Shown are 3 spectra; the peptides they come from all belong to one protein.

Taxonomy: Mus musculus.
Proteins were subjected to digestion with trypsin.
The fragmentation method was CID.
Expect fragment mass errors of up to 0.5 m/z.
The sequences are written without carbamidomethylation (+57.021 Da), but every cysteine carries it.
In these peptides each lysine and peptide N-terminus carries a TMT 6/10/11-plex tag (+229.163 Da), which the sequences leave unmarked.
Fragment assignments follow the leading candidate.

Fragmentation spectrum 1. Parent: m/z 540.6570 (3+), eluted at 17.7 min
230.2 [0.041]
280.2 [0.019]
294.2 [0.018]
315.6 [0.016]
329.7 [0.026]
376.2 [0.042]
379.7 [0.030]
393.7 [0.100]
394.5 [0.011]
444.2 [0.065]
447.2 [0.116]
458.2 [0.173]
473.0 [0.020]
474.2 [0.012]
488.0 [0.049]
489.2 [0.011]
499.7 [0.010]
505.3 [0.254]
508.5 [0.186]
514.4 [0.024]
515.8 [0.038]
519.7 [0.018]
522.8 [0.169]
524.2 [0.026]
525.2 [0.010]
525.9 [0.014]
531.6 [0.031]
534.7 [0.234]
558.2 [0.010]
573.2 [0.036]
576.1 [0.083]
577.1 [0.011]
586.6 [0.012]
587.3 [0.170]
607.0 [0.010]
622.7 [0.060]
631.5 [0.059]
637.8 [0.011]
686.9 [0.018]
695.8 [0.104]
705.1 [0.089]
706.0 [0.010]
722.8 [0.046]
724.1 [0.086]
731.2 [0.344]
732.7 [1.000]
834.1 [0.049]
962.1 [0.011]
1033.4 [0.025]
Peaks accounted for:
- 534.7: prec-H2O+++
- 508.5: y7-H2O++ or y7-NH3++
- 458.2: b4++
- 587.3: b1 or b6++
- 522.8: b5++
- 447.2: y2
- 393.7: b3++
- 705.1: y4
- 576.1: y3
- 622.7: b7++
- 834.1: y5
- 376.2: y1
- 329.7: b2++
- 1033.4: y7
- 577.1: y3 isotope
- 706.0: y4 isotope
What it could be:
- KAQEEEAK, probability 0.99

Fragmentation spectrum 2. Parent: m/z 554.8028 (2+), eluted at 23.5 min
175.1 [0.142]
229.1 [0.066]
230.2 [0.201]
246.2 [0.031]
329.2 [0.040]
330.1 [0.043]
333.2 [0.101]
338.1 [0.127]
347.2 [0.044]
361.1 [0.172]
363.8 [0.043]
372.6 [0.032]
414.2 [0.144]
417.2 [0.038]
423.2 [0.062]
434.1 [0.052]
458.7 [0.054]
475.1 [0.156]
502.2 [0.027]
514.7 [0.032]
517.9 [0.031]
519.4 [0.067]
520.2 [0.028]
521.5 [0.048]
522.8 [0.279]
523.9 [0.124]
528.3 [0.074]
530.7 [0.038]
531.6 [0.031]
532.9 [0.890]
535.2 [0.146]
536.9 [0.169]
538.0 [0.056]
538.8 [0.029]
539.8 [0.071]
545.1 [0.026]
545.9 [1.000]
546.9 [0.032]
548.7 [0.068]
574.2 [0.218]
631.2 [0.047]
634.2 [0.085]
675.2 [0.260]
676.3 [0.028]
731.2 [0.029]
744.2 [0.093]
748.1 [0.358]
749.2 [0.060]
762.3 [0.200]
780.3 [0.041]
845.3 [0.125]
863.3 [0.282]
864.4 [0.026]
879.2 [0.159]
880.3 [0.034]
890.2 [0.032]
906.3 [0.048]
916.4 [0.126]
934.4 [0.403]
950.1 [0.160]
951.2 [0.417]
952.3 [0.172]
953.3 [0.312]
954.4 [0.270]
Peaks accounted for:
- 545.9: prec-H2O++
- 934.4: b7
- 748.1: y7
- 863.3: b6
- 675.2: b4
- 574.2: b3
- 762.3: b5
- 361.1: b1
- 475.1: b2
- 535.2: y5
- 175.1: y1
- 916.4: b7-H2O
- 845.3: b6-H2O
- 333.2: a1
- 744.2: b5-H2O
- 634.2: y6
- 229.1: y2-NH3
- 749.2: y7 isotope
- 434.1: y4
- 906.3: a7
- 347.2: y3
- 330.1: y3-NH3
- 329.2: y3-H2O
- 417.2: y4-NH3
- 676.3: b4 isotope
- 864.4: b6 isotope
What it could be:
- MNVTSTAR, probability 0.99

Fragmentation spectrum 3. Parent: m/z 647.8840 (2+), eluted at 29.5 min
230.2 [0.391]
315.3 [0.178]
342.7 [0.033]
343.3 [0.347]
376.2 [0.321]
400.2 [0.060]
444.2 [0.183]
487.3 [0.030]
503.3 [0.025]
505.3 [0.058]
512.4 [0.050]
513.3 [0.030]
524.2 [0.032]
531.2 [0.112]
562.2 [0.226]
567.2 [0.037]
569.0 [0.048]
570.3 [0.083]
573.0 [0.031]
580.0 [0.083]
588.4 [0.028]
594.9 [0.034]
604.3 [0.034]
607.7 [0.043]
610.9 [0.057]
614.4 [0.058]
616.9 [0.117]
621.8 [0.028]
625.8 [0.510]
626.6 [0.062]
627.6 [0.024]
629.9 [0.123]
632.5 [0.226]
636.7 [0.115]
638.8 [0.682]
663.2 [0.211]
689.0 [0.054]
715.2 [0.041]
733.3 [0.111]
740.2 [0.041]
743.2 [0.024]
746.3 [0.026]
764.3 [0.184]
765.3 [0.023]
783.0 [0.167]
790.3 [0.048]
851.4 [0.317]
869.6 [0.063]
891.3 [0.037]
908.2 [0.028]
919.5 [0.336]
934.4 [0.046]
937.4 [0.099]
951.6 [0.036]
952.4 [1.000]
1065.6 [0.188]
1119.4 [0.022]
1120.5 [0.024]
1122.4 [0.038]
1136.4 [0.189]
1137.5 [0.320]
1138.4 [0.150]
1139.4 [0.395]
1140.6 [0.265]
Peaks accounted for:
- 952.4: y7
- 638.8: prec-H2O++
- 343.3: b1
- 919.5: b7
- 376.2: y1
- 851.4: y6
- 562.2: y3
- 663.2: y4
- 764.3: y5
- 444.2: b2
- 315.3: a1
- 531.2: b3
- 733.3: b5
- 614.4: b4-H2O
- 505.3: y2
- 790.3: b6
- 934.4: y7-H2O
- 487.3: y2-H2O
- 746.3: y5-H2O
- 503.3: a3
- 765.3: y5 isotope
What it could be:
- ITSTTGEK, probability 0.99

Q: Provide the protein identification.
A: S phase cyclin A-associated protein in the ER (Scaper, F8VQ70).

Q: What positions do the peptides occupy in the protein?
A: ITSTTGEK (73-80), MNVTSTAR (190-197), KAQEEEAK (614-621).

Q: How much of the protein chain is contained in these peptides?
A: Of the 1398 residues in the protein, the peptides cover 24, or 2%.